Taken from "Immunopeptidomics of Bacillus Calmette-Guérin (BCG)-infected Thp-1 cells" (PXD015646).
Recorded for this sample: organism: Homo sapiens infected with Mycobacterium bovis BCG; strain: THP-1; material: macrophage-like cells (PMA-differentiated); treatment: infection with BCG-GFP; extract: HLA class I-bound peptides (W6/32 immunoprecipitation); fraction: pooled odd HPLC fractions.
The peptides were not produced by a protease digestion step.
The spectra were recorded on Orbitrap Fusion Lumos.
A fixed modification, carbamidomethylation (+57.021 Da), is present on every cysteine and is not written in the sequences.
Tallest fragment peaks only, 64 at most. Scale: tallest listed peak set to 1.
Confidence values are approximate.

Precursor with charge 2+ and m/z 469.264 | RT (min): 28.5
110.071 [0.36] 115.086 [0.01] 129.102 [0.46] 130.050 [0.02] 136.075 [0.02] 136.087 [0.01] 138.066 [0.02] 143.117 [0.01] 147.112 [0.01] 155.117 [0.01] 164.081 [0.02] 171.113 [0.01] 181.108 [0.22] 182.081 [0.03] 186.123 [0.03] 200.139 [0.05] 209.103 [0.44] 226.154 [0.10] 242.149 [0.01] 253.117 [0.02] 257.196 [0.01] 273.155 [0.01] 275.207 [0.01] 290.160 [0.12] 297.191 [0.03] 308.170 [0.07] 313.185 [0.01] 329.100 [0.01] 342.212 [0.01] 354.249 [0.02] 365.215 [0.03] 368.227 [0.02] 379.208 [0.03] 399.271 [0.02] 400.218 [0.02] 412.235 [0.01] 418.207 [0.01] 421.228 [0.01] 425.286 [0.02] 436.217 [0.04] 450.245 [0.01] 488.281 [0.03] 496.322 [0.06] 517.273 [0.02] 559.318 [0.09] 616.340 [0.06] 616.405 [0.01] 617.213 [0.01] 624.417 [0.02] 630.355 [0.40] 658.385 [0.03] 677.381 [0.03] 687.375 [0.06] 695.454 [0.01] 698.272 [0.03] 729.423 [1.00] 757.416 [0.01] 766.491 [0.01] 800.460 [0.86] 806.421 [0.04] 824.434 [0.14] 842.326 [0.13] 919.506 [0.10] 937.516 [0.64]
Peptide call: HAVAAAREL (very high)
Monoisotopic mass: 936.5141 Da | Matched intensity: 72% | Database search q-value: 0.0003
Peak annotations: y7 at 729.423; y8 at 800.460; precursor at 937.516; b2 at 209.103; y6 at 630.355; immonium H at 110.071; a2 at 181.108; b3-18 at 290.160; y5 at 559.318; b3 at 308.170; b8 at 806.421; b7 at 677.381; y7(2+) at 365.215; y4 at 488.281; b4 at 379.208; y3-17 at 400.218; int(AV-28) at 143.117; int(AVAA) at 313.185; b5 at 450.245; int(AV) at 171.113; int(AVA) at 242.149